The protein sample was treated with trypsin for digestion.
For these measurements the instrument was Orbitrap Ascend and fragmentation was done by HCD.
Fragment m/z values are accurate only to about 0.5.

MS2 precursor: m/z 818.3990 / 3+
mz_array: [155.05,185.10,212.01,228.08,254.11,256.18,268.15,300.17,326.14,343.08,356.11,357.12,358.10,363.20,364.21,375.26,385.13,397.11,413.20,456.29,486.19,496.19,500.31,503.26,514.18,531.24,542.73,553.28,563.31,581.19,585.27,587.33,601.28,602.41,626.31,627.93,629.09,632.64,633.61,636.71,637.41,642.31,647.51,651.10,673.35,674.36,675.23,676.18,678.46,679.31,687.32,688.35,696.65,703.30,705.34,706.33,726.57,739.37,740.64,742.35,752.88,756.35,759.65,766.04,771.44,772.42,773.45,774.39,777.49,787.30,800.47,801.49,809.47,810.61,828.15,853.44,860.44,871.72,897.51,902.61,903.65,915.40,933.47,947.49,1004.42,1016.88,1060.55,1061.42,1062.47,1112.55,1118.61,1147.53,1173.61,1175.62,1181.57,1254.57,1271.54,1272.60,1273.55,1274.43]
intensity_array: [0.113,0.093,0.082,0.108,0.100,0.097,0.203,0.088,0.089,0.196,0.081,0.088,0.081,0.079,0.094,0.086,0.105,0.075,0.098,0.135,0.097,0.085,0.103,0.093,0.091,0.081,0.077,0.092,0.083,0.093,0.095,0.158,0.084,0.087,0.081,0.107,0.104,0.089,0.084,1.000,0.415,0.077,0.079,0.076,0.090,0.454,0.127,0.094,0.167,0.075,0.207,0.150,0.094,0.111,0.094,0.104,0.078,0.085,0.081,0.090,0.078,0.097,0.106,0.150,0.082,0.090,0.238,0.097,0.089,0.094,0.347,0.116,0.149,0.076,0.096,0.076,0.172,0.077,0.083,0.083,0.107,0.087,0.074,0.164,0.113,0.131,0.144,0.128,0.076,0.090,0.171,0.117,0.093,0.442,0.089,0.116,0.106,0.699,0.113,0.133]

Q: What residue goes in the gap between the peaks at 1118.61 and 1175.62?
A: The interval measures 57.01 and matches glycine (G), residue mass 57.02.

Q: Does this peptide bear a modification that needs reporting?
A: Yes, the following: a heavy SILAC label on R26.

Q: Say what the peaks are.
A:
  636.71 y14(2+)
  1272.60 y14
  674.36 y6
  1175.62 y13
  773.45 y7
  687.32 y15(2+)
  268.15 b3-H2O
  343.08 y3
  860.44 y8
  1118.61 y12
  947.49 y9
  587.33 y5
  456.29 y4
  675.23 y6 isotope
  1273.55 y14 isotope
  1004.42 y10
  155.05 b2-H2O
  254.11 y2-H2O
  774.39 y7 isotope
  756.35 y7-NH3
  185.10 y1
  326.14 y3-NH3
  1181.57 b12
  601.28 b6
  771.44 b8-H2O
  933.47 b10

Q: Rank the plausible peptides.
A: ATLVESSTSGFTPGGGGSSVSMIASR(+10.01) (prob. 99%)

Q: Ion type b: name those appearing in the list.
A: b6, b10 and b12.

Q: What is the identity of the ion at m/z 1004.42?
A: That peak, m/z 1004.42, is y10: the last 10 residues (GSSVSMIASR), charge 1+.

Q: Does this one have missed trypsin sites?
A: No missed cleavages.